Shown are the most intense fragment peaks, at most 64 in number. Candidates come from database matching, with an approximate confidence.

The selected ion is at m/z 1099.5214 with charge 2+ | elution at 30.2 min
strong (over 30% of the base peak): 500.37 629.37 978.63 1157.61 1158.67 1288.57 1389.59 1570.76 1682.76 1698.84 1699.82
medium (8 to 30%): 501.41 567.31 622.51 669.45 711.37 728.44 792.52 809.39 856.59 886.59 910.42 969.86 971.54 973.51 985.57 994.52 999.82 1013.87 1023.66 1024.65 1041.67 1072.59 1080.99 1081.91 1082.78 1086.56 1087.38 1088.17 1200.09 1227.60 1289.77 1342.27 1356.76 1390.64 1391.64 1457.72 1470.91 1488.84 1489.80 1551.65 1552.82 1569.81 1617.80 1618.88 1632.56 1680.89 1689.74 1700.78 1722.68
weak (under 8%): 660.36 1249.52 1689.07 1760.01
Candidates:
1. NGAPVAAEVTMADDQVEPDLR (near certain, 99%)
Modifications: none
Calculated monoisotopic mass: 2197.0321 Da
Precursor error: -1.8 ppm
Stretches of unproven order: N1-A3, P4-V5, P18-R21
Explained peaks:
y4 500.37
y5 629.37
y6 728.44
y7 856.59
y8 971.54
y9 1086.56
y10 1157.61
y11 1288.57
y12 1389.59
y13 1488.84
y14 1617.80
y15 1689.07
y16 1760.01
y18^2 978.63
b9 809.39
b10 910.42
b11 1041.67
b13 1227.60
b16 1569.81
b17 1698.84
y6-17 711.37
b9-17 792.52
b17-18 1680.89
y4 iso1 501.41
y9 iso1 1087.38
y10 iso1 1158.67
y12 iso1 1390.64
y13 iso1 1489.80
b16 iso1 1570.76
y14 iso1 1618.88
b17 iso1 1699.82

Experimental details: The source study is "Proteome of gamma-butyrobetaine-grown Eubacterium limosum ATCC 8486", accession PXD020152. Material from Eubacterium limosum was analysed. Sample conditions: strain: ATCC 8486; genome: CP019962.1; material: cells; treatment: gamma-butyrobetaine as growth substrate; dose: 50 mM; medium: defined anaerobic low salt medium. Enzymatic digestion was performed using trypsin. The instrument in this experiment was Orbitrap Fusion. Fragments were measured at unit resolution, so match them within 0.5 m/z.